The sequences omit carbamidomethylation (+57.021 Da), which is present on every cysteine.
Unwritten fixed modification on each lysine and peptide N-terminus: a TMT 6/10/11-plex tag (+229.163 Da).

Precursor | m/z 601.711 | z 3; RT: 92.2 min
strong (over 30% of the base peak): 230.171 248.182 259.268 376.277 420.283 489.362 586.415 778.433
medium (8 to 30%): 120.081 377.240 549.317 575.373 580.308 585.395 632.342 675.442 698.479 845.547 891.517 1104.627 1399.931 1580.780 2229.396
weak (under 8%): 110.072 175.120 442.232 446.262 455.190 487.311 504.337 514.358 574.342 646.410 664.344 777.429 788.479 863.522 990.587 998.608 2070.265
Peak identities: 376.277 y1 +K, 489.362 y2 +I, 586.415 y3 +P, 487.311 b3 +GSI, 574.342 b4 +S, 778.433 b6 +FG, 891.517 b7 +L, 990.587 b8 +V, 1104.627 b9 +N, 863.522 a7, 120.081 imm(F), 230.171 tag ion
Top hit: GSISFGLVNIPIK (very high, 99%)
Modified residues: only the fixed ones; Elemental formula: C79[13C]8H145N17[15N]2O21; Calculated monoisotopic mass: 1802.1072 Da; Intensity explained: 41%; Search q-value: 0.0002; Source protein: Non-homologous end joining protein Ku (ku, O34859); Organism: Bacillus subtilis; Order not fixed by the main ion series: G1-I3, F5-G6

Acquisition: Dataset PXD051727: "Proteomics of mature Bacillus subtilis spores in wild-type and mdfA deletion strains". The sample derives from Bacillus subtilis PY79. Recorded for this sample: strain: PY79; material: mature spores; extract: high pH reversed-phase peptide fraction; fraction: 8. Cleavage enzyme: trypsin. Spectrometer: Orbitrap Fusion.